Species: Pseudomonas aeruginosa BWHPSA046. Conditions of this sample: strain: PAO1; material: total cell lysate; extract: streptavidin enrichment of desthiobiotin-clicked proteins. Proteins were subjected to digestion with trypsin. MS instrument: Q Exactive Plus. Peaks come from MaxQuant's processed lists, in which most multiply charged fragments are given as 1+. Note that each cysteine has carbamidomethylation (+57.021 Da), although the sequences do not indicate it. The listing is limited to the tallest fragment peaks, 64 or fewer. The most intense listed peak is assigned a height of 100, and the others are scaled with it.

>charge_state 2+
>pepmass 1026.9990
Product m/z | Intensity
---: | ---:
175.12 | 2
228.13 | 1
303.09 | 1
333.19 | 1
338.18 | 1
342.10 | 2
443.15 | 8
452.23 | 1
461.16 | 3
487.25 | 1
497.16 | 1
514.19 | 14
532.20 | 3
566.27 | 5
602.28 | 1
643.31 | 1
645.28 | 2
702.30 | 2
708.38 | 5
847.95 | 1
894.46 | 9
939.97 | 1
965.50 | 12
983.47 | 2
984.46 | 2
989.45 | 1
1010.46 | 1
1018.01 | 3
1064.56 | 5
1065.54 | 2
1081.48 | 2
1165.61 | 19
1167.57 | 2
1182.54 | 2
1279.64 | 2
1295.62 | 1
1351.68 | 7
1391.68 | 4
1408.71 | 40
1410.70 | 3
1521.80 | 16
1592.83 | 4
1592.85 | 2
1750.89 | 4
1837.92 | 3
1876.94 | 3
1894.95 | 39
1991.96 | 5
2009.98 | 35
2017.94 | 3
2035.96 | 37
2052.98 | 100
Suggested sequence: SEWLEGQRYWTRQSAR (30%) / QSQT(fo)IGDYVLAHAYM(ox)RR (20%) / (fo)-QSQTIGDYVLAHAYM(ox)RR (15%) / QS(fo)QTIGDYVLAHAYM(ox)RR (5%)
Observed mass: 2051.983 Da
Fragment ions (top candidate): y(1) = 175.12, y(3) = 333.19, b(9)-18^2 = 566.27, b(5) = 645.28, b(6) = 702.30, b(15)^2 = 939.97, y(15)^2 = 983.47, precursor-18^2 = 1018.01, y(10) = 1351.68, y(11)-17 = 1391.68, y(11) = 1408.71, precursor = 2052.98